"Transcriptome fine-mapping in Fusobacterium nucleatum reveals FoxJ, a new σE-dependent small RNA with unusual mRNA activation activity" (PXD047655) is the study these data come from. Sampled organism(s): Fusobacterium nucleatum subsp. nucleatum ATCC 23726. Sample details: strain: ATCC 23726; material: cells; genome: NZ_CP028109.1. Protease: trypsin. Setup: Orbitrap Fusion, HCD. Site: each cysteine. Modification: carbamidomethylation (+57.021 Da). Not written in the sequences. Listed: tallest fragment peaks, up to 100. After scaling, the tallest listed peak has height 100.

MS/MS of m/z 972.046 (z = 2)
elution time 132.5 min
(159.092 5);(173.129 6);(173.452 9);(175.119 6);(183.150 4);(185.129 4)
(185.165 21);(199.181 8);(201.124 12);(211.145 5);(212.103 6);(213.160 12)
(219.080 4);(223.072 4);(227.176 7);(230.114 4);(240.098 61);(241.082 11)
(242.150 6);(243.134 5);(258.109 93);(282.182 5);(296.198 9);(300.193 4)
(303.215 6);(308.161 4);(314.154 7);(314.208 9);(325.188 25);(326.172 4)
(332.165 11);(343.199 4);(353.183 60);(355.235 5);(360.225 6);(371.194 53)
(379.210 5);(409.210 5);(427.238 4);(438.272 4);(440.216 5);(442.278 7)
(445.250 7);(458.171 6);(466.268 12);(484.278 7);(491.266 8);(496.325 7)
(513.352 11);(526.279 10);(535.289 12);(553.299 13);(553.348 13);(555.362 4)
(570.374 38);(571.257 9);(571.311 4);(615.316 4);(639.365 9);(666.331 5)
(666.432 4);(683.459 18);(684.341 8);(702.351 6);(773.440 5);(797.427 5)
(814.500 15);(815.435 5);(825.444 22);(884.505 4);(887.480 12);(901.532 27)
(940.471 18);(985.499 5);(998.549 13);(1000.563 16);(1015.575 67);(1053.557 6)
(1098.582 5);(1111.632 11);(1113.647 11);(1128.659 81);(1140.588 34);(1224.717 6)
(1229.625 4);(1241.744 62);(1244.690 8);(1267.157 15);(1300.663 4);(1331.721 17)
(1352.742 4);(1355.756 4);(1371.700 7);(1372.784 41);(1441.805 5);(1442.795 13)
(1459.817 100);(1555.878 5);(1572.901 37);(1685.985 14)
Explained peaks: 173.129 [int(LS-CO)], 183.150 [int(PI-CO)], 199.181 [int(LL-CO)], 201.124 [int(LS)], 211.145 [int(PI)], 219.080 [int(SM)], 227.176 [int(LL)], 230.114 [a2], 240.098 [b2-H2O], 241.082 [b2-NH3], 242.150 [int(QL)], 258.109 [b2], 296.198 [int(LLS-H2O)], 303.215 [y2], 314.154 [int(LSM-H2O)], 314.208 [int(LLS)], 332.165 [int(LSM)], 343.199 [a3], 353.183 [b3-H2O], 355.235 [int(QLL)], 371.194 [b3], 445.250 [int(LLSM)], 466.268 [b4-H2O], 484.278 [b4], 496.325 [y4-NH3], 513.352 [y4], 553.299 [b5-H2O], 553.348 [y5-NH3], 570.374 [y5], 571.311 [b5], 666.432 [y6-NH3], 683.459 [y6], 684.341 [b6-H2O], 702.351 [b6], 797.427 [b7-H2O], 814.500 [y7], 815.435 [b7], 884.505 [y8-NH3], 901.532 [y8], 998.549 [y9-NH3], 1015.575 [y9], 1111.632 [y10-NH3], 1128.659 [y10], 1224.717 [y11-NH3], 1241.744 [y11], 1355.756 [y12-NH3], 1372.784 [y12], 1441.805 [y13-H2O], 1442.795 [y13-NH3], 1459.817 [y13], 1555.878 [y14-NH3], 1572.901 [y14], 1685.985 [y15]
Proposed peptides:
- EQLLSMLLNSMLGPIRK (high)
Formula: C85H151N23O24S2
Intensity explained: 72%
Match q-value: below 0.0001
Observed mass: 1942.077 Da
Order taken from the database: E1-Q2, P14-I15, R16-K17